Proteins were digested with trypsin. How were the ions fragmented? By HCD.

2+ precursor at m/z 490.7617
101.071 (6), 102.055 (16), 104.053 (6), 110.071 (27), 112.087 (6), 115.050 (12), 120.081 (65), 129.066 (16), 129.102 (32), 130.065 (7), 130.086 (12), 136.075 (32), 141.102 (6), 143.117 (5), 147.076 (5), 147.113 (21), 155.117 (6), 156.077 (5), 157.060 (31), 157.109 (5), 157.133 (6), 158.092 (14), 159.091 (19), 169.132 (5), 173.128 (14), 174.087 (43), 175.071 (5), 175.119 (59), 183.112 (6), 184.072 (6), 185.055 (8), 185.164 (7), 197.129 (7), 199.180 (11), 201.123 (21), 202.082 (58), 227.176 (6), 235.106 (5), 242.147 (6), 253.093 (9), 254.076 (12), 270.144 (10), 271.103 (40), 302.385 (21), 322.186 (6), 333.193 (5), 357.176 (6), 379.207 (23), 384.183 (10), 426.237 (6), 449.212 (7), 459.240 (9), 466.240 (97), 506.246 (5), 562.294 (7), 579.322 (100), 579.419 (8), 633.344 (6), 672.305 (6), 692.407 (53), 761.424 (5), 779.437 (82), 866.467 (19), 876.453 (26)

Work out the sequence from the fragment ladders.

The precursor, m/z 490.7617 with charge state 2+, has neutral mass 979.509 Da.

Start at 19.018 (water plus a proton) and follow the y series from the C-terminus:
y1 175.119: +156.101 = R
y2 322.186: +147.067 = F
y3 379.207: +57.021 = G
y4 466.240: +87.033 = S
y5 579.322: +113.082 = L/I
y6 692.407: +113.085 = L/I
y7 779.437: +87.030 = S
y8 866.467: +87.030 = S
Step from the final y ion to the whole peptide (MH+): 114.05 = N

The matching sequence is NSSLLSGFR, which has a calculated mass of 979.509 Da. The masses do not tell L from I, so that choice is not read from the ladders.

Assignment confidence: almost certain, 99%
Peaks accounted for: 112.087 -> imm. R-NH3 | 120.081 -> imm. F | 147.076 -> SS-CO internal | 157.060 -> SS-H2O internal | 157.109 -> y1-H2O | 158.092 -> y1-NH3 | 173.128 -> SL-CO internal | 174.087 -> a2 | 175.071 -> SS internal | 175.119 -> y1 | 183.112 -> SL-H2O internal | 184.072 -> b2-H2O | 185.055 -> b2-NH3 | 199.180 -> LL-CO internal | 201.123 -> SL internal | 202.082 -> b2 | 227.176 -> LL internal | 271.103 -> b3-H2O | 322.186 -> y2 | 379.207 -> y3 | 384.183 -> b4-H2O | 449.212 -> y4-NH3 | 466.240 -> y4 | 562.294 -> y5-NH3 | 579.322 -> y5 | 692.407 -> y6 | 761.424 -> y7-H2O | 779.437 -> y7 | 866.467 -> y8